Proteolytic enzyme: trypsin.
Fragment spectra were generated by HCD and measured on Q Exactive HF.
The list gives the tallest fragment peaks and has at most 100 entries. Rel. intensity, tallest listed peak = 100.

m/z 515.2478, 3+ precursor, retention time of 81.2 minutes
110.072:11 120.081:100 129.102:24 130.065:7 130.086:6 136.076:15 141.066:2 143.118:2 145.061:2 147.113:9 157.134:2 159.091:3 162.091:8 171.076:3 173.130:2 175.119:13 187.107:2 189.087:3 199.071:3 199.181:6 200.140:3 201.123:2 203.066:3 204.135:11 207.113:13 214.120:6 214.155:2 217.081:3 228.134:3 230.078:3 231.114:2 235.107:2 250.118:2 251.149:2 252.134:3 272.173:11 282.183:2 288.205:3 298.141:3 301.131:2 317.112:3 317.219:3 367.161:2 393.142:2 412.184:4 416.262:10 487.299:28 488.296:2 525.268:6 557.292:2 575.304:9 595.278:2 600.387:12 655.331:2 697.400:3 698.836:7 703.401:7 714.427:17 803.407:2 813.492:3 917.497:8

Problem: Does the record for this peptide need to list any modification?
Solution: No, there is none to report.

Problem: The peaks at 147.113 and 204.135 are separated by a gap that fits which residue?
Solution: The separation is 57.022, consistent with glycine (G) at residue mass 57.021.

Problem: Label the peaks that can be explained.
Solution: 147.113 = y1 | 204.135 = y2 | 317.219 = y3 | 575.304 = y5 | 703.401 = y6 | 917.497 = y8 | 698.836 = y12²⁺ | 235.107 = b2 | 129.102 = y1-H2O | 130.086 = y1-NH3 | 187.107 = y2-NH3 | 557.292 = y5-H2O | 207.113 = a2 | 203.066 = int. SD | 230.078 = int. DN | 317.112 = int. SDN | 393.142 = int. DNY | 120.081 = Imm-F | 136.076 = Imm-Y

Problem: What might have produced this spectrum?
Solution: FSDNYDVKEELGK (confidence 0.99)